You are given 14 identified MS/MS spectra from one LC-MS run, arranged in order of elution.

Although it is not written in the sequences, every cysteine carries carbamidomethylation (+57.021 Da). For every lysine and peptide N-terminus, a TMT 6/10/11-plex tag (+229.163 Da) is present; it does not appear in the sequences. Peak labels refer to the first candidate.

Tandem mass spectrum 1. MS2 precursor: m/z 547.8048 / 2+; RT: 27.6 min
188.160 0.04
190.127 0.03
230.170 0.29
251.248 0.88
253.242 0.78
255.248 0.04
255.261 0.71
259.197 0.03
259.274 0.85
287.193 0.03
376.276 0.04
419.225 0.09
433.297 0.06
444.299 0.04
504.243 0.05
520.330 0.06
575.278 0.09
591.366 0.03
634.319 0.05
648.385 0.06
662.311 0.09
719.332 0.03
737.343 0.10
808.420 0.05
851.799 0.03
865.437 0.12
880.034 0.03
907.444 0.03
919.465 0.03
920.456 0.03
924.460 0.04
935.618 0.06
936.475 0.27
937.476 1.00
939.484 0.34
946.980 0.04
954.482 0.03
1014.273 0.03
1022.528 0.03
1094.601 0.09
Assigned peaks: {"376.276": "y1 +K", "433.297": "y2 +G", "520.330": "y3 +S", "591.366": "y4 +A", "648.385": "y5 +G", "808.420": "y6 +C", "287.193": "b1 +G", "504.243": "b3 +CG", "575.278": "b4 +A", "662.311": "b5 +S", "719.332": "b6 +G", "259.197": "a1", "419.225": "a2", "634.319": "a5", "1094.601": "prec", "230.170": "intact tag"}
Rank 1: GCGASGK
Match confidence: probable, 90%
Next best: none found
Chemical formula: C39[13C]8H81N11[15N]2O14S | Error: -0.5 ppm | Measured neutral mass: 1093.595 Da

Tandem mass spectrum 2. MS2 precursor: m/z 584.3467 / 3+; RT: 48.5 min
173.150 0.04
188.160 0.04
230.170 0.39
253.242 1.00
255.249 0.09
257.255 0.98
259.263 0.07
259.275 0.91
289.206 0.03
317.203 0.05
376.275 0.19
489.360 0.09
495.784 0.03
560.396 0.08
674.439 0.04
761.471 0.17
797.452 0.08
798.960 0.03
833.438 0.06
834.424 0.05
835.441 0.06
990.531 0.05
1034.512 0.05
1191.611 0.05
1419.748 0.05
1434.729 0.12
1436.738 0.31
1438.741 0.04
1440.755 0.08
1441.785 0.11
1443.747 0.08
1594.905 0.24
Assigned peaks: {"376.275": "y1 +K", "489.360": "y2 +I", "560.396": "y3 +A", "674.439": "y4 +N", "761.471": "y5 +S", "317.203": "b1 +S", "495.784": "b5++", "289.206": "a1", "230.170": "intact tag"}
Rank 1: SSKNDSNAIK
Match confidence: probable, 90%
Next best: none found
Chemical formula: C66[13C]12H134N17[15N]3O24 | Error: -0.6 ppm | Measured neutral mass: 1750.018 Da

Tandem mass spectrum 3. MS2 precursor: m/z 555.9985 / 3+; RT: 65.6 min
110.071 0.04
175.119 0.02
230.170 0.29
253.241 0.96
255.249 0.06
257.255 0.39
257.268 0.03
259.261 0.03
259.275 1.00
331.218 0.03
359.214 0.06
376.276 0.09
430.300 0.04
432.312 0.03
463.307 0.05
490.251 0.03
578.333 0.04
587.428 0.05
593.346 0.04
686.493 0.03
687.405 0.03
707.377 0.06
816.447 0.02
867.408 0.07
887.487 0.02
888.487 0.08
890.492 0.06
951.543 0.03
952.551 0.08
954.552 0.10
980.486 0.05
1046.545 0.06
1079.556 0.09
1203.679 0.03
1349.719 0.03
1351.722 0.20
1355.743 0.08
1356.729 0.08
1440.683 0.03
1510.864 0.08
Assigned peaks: {"376.276": "y1 +K", "463.307": "y2 +S", "578.333": "y3 +D", "707.377": "y4 +E", "867.408": "y5 +C", "980.486": "y6 +I", "1079.556": "y7 +V", "587.428": "b1 +K", "686.493": "b2 +V", "1203.679": "b6", "230.170": "intact tag"}
Rank 1: KVICEDSK
Match confidence: probable, 90%
Next best: none found
Chemical formula: C64[13C]12H131N14[15N]3O21S | Error: -0.2 ppm | Measured neutral mass: 1664.974 Da

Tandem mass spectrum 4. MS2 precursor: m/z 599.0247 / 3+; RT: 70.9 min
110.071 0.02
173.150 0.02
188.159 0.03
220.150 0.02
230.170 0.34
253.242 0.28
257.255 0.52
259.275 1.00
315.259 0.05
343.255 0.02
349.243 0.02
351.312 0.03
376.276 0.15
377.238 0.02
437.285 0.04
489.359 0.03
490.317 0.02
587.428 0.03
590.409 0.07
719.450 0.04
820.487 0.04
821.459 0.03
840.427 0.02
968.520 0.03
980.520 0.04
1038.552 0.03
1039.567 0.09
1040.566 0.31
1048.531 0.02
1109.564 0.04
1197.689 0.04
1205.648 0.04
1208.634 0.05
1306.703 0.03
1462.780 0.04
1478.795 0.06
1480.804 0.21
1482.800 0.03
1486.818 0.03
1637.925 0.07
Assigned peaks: {"376.276": "y1 +K", "489.359": "y2 +I", "590.409": "y3 +T", "719.450": "y4 +E", "820.487": "y5 +T", "980.520": "y6 +C", "1109.564": "y7 +E", "1208.634": "y8 +V", "587.428": "b1 +K", "1205.648": "b6", "1306.703": "b7 +T", "230.170": "intact tag"}
Rank 1: KVECTETIK
Match confidence: probable, 90%
Next best: none found
Chemical formula: C70[13C]12H142N15[15N]3O23S | Error: -0.4 ppm | Measured neutral mass: 1794.052 Da

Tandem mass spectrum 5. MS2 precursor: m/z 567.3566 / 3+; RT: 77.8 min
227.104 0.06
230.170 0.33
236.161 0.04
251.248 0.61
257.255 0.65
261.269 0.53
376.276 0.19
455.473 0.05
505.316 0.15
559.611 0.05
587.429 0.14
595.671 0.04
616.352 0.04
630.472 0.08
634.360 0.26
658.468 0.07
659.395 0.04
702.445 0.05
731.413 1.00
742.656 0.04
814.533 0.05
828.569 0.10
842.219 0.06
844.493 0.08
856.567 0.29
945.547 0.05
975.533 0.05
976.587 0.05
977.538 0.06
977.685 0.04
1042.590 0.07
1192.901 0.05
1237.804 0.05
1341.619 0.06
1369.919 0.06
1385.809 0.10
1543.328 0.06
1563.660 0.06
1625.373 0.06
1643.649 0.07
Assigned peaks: {"376.276": "y1 +K", "505.316": "y2 +E", "634.360": "y3 +E", "731.413": "y4 +P", "844.493": "y5 +I", "945.547": "y6 +T", "1042.590": "y7 +P", "587.429": "b1 +K", "658.468": "b2 +A", "856.567": "b4 +PT", "616.352": "y3-H2O", "630.472": "a2", "828.569": "a4", "227.104": "internal-PE", "230.170": "intact tag"}
Rank 1: KAPTIPEEK
Match confidence: secure, 99%
Next best: none found
Chemical formula: C69[13C]12H137N14[15N]3O21 | Error: -0.5 ppm | Measured neutral mass: 1699.048 Da

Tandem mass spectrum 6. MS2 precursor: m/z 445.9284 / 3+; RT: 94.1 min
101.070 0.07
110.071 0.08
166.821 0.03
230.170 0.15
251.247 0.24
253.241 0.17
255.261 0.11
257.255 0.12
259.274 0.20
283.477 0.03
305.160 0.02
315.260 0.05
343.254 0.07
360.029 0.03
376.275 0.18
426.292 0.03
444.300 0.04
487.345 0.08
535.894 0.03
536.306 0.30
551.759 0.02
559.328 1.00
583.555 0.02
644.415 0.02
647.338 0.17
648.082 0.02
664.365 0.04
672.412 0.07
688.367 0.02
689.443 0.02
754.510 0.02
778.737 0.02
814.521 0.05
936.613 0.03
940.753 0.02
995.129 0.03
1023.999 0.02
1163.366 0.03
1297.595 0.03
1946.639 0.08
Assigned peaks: {"376.275": "y1 +K", "536.306": "y2 +C", "664.365": "y3 +Q", "343.254": "b1 +I", "444.300": "b2 +T", "559.328": "b3 +D", "672.412": "b4 +I", "647.338": "y3-NH3", "426.292": "b2-H2O", "315.260": "a1", "644.415": "a4", "101.070": "Q immonium", "230.170": "intact tag"}
Rank 1: ITDIQCK
Match confidence: secure, 99%
Next best: none found
Chemical formula: C52[13C]8H104N12[15N]2O17S | Error: +0.0 ppm | Measured neutral mass: 1334.763 Da

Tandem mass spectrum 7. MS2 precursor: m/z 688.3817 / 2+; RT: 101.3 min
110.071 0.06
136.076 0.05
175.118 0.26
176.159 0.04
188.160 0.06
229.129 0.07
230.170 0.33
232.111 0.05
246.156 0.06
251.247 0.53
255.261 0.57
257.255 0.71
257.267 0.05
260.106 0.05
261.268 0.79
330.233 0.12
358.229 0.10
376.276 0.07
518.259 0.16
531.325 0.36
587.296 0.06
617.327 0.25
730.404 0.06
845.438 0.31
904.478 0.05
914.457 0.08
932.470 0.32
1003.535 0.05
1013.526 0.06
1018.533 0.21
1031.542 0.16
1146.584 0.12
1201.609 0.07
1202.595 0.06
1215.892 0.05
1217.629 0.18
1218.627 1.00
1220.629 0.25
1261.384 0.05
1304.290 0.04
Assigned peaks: {"175.118": "y1 +R", "246.156": "y2 +A", "531.325": "y5 +SVV", "1018.533": "y9", "358.229": "b1 +Q", "518.259": "b2 +C", "617.327": "b3 +V", "730.404": "b4 +I", "845.438": "b5 +D", "932.470": "b6 +S", "1031.542": "b7 +V", "229.129": "y2-NH3", "914.457": "b6-H2O", "1013.526": "b7-H2O", "330.233": "a1", "904.478": "a6", "230.170": "intact tag"}
Rank 1: QCVIDSVVAR
Match confidence: secure, 99%
Next best: none found
Chemical formula: C55[13C]4H103N16[15N]O18S | Error: -0.3 ppm | Measured neutral mass: 1374.749 Da

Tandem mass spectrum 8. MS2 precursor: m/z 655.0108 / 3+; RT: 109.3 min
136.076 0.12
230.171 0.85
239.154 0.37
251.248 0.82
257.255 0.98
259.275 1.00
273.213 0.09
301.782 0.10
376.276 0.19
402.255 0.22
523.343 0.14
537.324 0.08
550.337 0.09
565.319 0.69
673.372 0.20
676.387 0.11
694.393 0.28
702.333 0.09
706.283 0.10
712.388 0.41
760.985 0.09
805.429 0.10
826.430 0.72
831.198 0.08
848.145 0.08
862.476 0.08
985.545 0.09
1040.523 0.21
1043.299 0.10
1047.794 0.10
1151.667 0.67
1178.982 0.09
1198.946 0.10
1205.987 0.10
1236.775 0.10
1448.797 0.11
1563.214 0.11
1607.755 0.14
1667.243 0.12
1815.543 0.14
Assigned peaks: {"376.276": "y1 +K", "550.337": "y3 +SS", "694.393": "y5 +GS", "402.255": "b2 +TA", "565.319": "b3 +Y", "712.388": "b4 +F", "826.430": "b5 +N", "1040.523": "b7 +VD", "676.387": "y5-H2O", "805.429": "y6-NH3", "537.324": "a3", "136.076": "Y immonium", "230.171": "intact tag"}
Rank 1: TAYFNVDTQGSSSK
Match confidence: secure, 99%
Next best: none found
Chemical formula: C80[13C]8H137N19[15N]2O29 | Error: +0.3 ppm | Measured neutral mass: 1962.011 Da

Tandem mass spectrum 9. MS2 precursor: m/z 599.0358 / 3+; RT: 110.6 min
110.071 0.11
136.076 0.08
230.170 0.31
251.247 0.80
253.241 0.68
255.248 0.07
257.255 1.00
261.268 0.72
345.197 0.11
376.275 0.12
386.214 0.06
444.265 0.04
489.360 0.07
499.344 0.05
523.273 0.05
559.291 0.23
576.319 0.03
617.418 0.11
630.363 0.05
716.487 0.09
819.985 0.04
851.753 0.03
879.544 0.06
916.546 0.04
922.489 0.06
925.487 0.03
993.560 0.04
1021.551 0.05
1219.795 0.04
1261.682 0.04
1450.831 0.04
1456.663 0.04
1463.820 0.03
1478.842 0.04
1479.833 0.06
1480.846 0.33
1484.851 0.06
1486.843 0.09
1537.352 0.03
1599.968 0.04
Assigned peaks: {"376.275": "y1 +K", "489.360": "y2 +I", "617.418": "y3 +Q", "716.487": "y4 +V", "879.544": "y5 +Y", "345.197": "b1 +D", "444.265": "b2 +V", "559.291": "b3 +D", "916.546": "b4 +K", "136.076": "Y immonium", "230.170": "intact tag"}
Rank 1: DVDKYVQIK
Match confidence: secure, 99%
Next best: none found
Chemical formula: C74[13C]12H142N15[15N]3O22 | Error: -0.2 ppm | Measured neutral mass: 1794.086 Da

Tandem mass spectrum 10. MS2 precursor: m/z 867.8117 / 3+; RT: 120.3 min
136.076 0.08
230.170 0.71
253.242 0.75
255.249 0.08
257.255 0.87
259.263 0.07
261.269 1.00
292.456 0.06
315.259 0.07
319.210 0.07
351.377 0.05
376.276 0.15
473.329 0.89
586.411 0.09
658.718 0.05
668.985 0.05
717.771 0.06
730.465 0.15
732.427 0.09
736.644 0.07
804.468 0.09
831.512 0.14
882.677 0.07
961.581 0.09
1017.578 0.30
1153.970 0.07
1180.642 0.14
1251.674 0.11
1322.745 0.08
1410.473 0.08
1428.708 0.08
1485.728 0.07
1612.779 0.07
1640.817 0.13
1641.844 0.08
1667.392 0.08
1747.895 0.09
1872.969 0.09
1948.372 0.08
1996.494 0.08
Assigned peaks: {"376.276": "y1 +K", "473.329": "y2 +P", "586.411": "y3 +L", "730.465": "y5 +GS", "831.512": "y6 +T", "1017.578": "y8 +GE", "1180.642": "y9 +Y", "1251.674": "y10 +A", "1640.817": "y13 +PEY", "961.581": "b4", "1641.844": "b10", "315.259": "a1", "136.076": "Y immonium", "230.170": "intact tag"}
Rank 1: LTCKPEYAYGETGSLPK
Match confidence: secure, 99%
Next best: none found
Chemical formula: C109[13C]12H192N23[15N]3O34S | Error: +0.2 ppm | Measured neutral mass: 2600.413 Da

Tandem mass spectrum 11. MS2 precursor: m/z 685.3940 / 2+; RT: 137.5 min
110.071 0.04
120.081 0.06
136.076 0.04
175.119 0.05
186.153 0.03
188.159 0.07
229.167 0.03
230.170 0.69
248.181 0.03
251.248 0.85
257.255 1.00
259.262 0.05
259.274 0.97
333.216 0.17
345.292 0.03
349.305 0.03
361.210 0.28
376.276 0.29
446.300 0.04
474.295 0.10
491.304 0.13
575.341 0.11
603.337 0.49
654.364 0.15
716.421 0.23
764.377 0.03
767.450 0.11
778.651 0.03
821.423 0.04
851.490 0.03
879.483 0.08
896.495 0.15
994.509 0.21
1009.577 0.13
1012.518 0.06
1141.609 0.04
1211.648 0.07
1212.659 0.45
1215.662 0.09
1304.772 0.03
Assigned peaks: {"376.276": "y1 +K", "491.304": "y2 +D", "654.364": "y3 +Y", "767.450": "y4 +L", "896.495": "y5 +E", "1009.577": "y6 +L", "361.210": "b1 +M", "474.295": "b2 +L", "603.337": "b3 +E", "716.421": "b4 +L", "879.483": "b5 +Y", "994.509": "b6 +D", "333.216": "a1", "446.300": "a2", "575.341": "a3", "851.490": "a5", "136.076": "Y immonium", "230.170": "intact tag"}
Rank 1: MLELYDK
Match confidence: secure, 99%
Next best: none found
Chemical formula: C57[13C]8H106N10[15N]2O17S | Error: +0.4 ppm | Measured neutral mass: 1368.773 Da

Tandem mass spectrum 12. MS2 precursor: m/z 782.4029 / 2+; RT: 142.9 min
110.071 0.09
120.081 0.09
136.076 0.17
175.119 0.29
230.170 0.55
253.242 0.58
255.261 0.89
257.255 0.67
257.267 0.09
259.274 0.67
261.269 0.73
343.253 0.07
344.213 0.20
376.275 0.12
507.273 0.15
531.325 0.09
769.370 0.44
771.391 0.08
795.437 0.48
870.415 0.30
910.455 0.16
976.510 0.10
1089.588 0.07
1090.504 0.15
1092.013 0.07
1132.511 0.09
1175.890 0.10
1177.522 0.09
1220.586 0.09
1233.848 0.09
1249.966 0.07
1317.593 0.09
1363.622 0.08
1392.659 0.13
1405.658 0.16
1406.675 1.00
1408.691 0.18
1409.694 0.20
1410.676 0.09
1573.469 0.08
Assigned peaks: {"175.119": "y1 +R", "531.325": "y5", "795.437": "y7 +TY", "910.455": "y8 +D", "1220.586": "y10 +YF", "344.213": "b1 +N", "507.273": "b2 +Y", "769.370": "b4 +FD", "870.415": "b5 +T", "1090.504": "b7 +YG", "1177.522": "b8 +S", "120.081": "F immonium", "136.076": "Y immonium", "230.170": "intact tag"}
Rank 1: NYFDTYGSLVR
Match confidence: secure, 99%
Next best: none found
Chemical formula: C69[13C]4H107N16[15N]O21 | Error: -1.2 ppm | Measured neutral mass: 1562.791 Da

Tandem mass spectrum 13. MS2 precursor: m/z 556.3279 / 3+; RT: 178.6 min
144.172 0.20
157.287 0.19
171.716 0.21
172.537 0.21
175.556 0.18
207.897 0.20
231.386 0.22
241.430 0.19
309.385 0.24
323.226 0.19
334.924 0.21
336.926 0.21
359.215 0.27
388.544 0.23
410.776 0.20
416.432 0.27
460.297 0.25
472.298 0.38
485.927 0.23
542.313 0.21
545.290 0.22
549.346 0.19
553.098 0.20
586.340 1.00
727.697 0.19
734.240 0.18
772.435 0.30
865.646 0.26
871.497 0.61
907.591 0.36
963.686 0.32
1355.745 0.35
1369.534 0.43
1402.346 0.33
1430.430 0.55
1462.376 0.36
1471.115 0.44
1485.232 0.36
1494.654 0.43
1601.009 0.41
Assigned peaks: {"772.435": "y7", "871.497": "y8 +V", "359.215": "b1 +E", "472.298": "b2 +I", "586.340": "b3 +N"}
Rank 1: EINPIVNAIIGER
Match confidence: probable, 90%
Next best: none found
Chemical formula: C71[13C]4H128N19[15N]O22 | Error: +0.1 ppm | Measured neutral mass: 1665.962 Da

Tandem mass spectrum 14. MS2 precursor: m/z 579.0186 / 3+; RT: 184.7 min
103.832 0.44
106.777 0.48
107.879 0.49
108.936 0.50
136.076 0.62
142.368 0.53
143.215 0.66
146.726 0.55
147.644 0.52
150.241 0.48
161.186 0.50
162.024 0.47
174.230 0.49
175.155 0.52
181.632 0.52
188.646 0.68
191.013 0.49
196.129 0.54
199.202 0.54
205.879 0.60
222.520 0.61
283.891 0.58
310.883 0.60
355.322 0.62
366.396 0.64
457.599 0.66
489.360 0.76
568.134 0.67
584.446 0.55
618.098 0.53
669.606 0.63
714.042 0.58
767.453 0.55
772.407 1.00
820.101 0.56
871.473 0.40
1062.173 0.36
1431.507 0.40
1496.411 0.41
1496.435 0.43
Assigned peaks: {"489.360": "y2 +LK", "772.407": "b5", "871.473": "b6 +V", "136.076": "Y immonium"}
Rank 1: GLEDQVVYLLK
Match confidence: probable, 90%
Next best: none found
Chemical formula: C75[13C]8H137N15[15N]2O22 | Error: +0.4 ppm | Measured neutral mass: 1734.034 Da

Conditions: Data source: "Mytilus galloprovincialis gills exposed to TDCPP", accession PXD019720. Species of origin: Mytilus galloprovincialis. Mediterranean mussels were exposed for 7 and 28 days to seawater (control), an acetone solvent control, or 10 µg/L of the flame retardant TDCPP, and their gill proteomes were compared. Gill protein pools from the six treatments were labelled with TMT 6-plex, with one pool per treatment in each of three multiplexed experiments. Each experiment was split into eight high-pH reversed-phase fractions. The sample: run type: fraction series; material: gills; mixed conditions: control, solvent control (acetone) and TDCPP 10 µg/L at 7 and 28 days; extract: high pH reversed-phase peptide fraction; fraction: fraction 5. Protein digestion was performed with trypsin. Acquisition instrument: LTQ Orbitrap Elite.